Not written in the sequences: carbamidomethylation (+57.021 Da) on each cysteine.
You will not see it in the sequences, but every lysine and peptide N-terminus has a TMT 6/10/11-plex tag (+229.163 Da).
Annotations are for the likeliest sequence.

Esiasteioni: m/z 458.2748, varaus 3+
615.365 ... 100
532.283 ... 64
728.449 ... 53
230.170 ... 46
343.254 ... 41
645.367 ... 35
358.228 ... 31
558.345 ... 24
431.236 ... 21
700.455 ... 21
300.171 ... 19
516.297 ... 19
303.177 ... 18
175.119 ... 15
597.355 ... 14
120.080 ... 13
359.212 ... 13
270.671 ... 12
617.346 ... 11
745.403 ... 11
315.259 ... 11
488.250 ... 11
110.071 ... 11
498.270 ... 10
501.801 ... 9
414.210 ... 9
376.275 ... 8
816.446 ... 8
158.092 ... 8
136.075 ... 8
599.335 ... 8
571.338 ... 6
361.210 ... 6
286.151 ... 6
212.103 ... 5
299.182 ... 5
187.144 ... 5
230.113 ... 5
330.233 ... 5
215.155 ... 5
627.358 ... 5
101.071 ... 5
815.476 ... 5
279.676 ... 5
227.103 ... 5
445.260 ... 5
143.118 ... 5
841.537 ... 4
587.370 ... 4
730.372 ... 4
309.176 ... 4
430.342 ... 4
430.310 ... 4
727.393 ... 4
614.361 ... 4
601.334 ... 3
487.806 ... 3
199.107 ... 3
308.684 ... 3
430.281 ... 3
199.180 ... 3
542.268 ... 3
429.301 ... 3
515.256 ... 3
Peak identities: 175.12: y1; 303.18: y3; 431.24: y4; 532.28: y5; 645.37: y6; 815.48: y8; 358.23: b1; 558.35: b3; 615.37: b4; 728.45: b5; 841.54: b6; 158.09: y1-NH3; 286.15: y3-NH3; 414.21: y4-NH3; 515.26: y5-NH3; 627.36: y6-H2O; 597.36: b4-H2O; 330.23: a1; 429.30: a2; 587.37: a4; 700.46: a5; 212.10: internal-TQ-H2O; 230.11: internal-TQ; 101.07: Q immonium; 230.17: whole tag
Assignment: QVTGIITQGAR
P(correct): 99%
Modifications: only the fixed ones
Monoisotopic mass: 1371.8037 Da
Intensity explained: 62%
Bond coverage: 8 of 10
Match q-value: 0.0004
Protein match: Milk fat globule EGF and factor V/VIII domain containing (MFGE8, A0ABI7YUF9)
Protein positions: 333-343
Protein's organism: Felis catus
Observed mass: 1371.803 Da
Stretches of unproven order: V2-T3, G9-A10

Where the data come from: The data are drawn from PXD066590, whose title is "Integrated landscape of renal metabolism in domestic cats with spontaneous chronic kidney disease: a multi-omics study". Taxonomy: Felis catus. Sample details: material: kidney medulla. Enzymatic digestion was performed using trypsin. Instrument of acquisition: Orbitrap Fusion Lumos.